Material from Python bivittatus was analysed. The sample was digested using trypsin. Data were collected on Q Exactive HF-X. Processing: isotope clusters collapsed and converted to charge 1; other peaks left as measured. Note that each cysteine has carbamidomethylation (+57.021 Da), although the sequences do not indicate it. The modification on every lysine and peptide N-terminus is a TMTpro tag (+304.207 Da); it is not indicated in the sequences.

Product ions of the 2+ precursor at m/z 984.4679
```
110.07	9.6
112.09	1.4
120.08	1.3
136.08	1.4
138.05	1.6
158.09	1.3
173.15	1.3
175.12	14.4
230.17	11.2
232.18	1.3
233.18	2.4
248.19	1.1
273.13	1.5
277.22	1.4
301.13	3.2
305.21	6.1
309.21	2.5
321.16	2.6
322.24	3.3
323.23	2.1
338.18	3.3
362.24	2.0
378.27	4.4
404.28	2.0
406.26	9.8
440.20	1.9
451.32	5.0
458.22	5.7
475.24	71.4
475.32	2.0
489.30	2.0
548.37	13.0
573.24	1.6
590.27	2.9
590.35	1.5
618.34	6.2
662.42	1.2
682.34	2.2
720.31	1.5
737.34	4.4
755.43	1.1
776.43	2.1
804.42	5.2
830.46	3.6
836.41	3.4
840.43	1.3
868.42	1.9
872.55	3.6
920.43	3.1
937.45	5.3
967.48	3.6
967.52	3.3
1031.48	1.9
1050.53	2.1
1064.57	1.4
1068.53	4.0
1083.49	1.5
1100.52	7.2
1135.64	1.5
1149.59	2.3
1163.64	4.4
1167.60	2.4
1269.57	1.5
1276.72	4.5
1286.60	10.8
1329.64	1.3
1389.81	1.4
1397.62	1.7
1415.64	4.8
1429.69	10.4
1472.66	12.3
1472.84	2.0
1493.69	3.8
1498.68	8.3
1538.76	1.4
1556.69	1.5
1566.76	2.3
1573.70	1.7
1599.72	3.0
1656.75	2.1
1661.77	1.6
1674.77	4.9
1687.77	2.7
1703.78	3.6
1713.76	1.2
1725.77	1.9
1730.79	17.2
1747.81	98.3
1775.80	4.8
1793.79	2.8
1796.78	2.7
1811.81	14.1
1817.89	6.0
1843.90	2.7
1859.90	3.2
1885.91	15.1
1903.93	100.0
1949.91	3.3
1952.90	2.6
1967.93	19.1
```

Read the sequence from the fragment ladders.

For the precursor at m/z 984.4679 in charge state 2+, the neutral mass is 1966.921 Da.

y series, reading in from the C-terminus, initial value water plus a proton (19.018):
y1 175.12: +156.10 = R
y2 338.18: +163.06 = Y
y3 475.24: +137.06 = H
y4 590.27: +115.03 = D
y5 737.34: +147.07 = F
y6 836.41: +99.07 = V
y7 937.45: +101.04 = T
y8 1100.52: +163.07 = Y
y9 1286.60: +186.08 = W
y10 1415.64: +129.04 = E
From the last y ion to the intact peptide (MH+): 552.29 = a mass that would fit M(+15.99) + T, after taking off the terminal +304.21

b series, N-terminal residue first, counted from a proton (1.007):
b1 406.26: +405.25 = T with the terminal +304.21
b3 682.34: +276.08 = a mass that would fit E + M(+15.99)
b4 868.42: +186.08 = W
b5 1031.48: +163.06 = Y
b ion 1493.69: +462.21 = a stretch of undetermined residues
Between the last b ion and the whole peptide (MH+ - H2O): 456.23 = a stretch of undetermined residues

From b 406.26, y 1415.64 and the neutral mass: 147.04 = M(+15.99)

Result: TM(ox)EWYTVFDHYR, 1966.921 Da (calculated).

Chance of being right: 0.99
Marked peaks:
475.24 → y3
1967.93 → p
175.12 → y1
1286.60 → y9
1429.69 → b9-CH4SO
406.26 → b1
110.07 → Imm-H
1498.68 → y11-CH4SO
1100.52 → y8
618.34 → b3-CH4SO
305.21 → whole tag
458.22 → y3-NH3
937.45 → y7
804.42 → b4-CH4SO
1415.64 → y10
1775.80 → b11-H2O
737.34 → y5
378.27 → a1
1068.53 → b6-CH4SO
1493.69 → b9
967.48 → b5-CH4SO
836.41 → y6
338.18 → y2
920.43 → y7-NH3
590.27 → y4
321.16 → y2-NH3
1167.60 → b7-CH4SO
1566.76 → b10-CH4SO
682.34 → b3
489.30 → b2-CH4SO
868.42 → b4
1031.48 → b5
1397.62 → y10-H2O
573.24 → y4-NH3
720.31 → y5-NH3
1083.49 → y8-NH3
1269.57 → y9-NH3
136.08 → Imm-Y
112.09 → Imm-R-NH3
120.08 → Imm-F
158.09 → y1-NH3
840.43 → a4